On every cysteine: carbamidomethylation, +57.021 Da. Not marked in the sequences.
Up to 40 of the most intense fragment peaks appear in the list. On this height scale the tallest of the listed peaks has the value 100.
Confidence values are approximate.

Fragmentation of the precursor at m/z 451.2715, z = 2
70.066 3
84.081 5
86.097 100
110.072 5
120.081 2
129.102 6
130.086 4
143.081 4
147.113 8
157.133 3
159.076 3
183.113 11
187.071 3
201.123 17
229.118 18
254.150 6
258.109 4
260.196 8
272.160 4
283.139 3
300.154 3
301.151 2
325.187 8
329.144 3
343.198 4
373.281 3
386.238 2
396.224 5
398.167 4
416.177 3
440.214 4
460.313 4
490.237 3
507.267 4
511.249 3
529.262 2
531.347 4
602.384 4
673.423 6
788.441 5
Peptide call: ADLAASLKL, 0.90
Modified residues: none; Mass error: +0.5 ppm; Share of listed intensity explained: 68%; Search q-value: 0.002; Precursor neutral mass: 900.528 Da; Peptide ends: one end was not made by the enzyme; Order not shown by the fragments: A1-D2, K8-L9
Fragment ions:
70.066 3 none
84.081 5 immonium K-NH3
86.097 100 immonium L/I
110.072 5 none
120.081 2 none
129.102 6 none
130.086 4 none
143.081 4 internal-AA
147.113 8 none
157.133 3 none
159.076 3 a2
183.113 11 internal-SL-H2O
187.071 3 b2
201.123 17 internal-SL
229.118 18 internal-DL
254.150 6 none
258.109 4 none
260.196 8 y2
272.160 4 a3
283.139 3 none
300.154 3 b3
301.151 2 none
325.187 8 none
329.144 3 none
343.198 4 internal-LAAS
373.281 3 y3
386.238 2 none
396.224 5 none
398.167 4 none
416.177 3 none
440.214 4 none
460.313 4 y4
490.237 3 none
507.267 4 none
511.249 3 b6-H2O
529.262 2 b6
531.347 4 y5
602.384 4 y6
673.423 6 none
788.441 5 none

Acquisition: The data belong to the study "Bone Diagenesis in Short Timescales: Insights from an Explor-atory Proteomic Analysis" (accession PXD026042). The biological source of the sample is Rattus rattus. Bone decalcified in 10% formic acid; the insoluble pellet was extracted with guanidine hydrochloride, buffer-exchanged, reduced, alkylated, trypsin-digested and C18-desalted; nanoLC-MS/MS on a Q Exactive Plus with a top-10 DDA method. Recorded for this sample: material: limb bone; extract: acid-insoluble guanidine hydrochloride extract. Cleavage enzyme: trypsin.